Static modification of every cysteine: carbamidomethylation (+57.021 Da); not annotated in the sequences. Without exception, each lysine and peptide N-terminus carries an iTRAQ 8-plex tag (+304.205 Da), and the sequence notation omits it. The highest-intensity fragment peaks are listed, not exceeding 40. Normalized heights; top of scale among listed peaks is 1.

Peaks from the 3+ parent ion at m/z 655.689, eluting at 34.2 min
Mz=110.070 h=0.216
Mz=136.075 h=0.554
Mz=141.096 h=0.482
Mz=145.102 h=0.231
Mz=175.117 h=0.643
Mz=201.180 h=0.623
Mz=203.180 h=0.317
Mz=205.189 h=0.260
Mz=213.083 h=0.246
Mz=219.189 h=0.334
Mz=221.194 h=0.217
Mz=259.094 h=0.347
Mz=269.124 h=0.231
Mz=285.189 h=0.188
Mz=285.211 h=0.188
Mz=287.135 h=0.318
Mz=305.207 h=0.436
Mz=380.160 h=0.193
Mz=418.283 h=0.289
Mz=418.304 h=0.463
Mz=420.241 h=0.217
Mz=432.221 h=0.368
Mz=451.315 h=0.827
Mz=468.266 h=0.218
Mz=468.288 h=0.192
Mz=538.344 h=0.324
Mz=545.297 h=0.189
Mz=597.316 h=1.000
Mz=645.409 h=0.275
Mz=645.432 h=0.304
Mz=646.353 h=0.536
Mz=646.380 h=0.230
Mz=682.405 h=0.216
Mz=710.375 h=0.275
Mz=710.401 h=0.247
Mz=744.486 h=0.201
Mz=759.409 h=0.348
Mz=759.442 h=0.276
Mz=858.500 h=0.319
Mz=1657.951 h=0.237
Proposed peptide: YELPDGQVITIGAER, high, 99%
Modifications: only the fixed ones
Theoretical neutral mass: 1964.0522 Da
Explained intensity: 34%
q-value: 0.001
Neutral mass: 1964.045 Da
Identified fragments: imm. Y (136.08), y1 (175.12), y2-17 (287.14), y4 (432.22), y5 (545.30), b2 (597.32), y6 (646.35), a3 (682.41), b3 (710.40), y7 (759.44), y8 (858.50)

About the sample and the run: Sampled organism(s): Arachis hypogaea. Sample conditions: run type: fraction series; material: shell; extract: high-pH reversed-phase peptide fraction; itraq channels: mixed treatment conditions. Protease used: trypsin. Note that the instrument was TripleTOF 5600.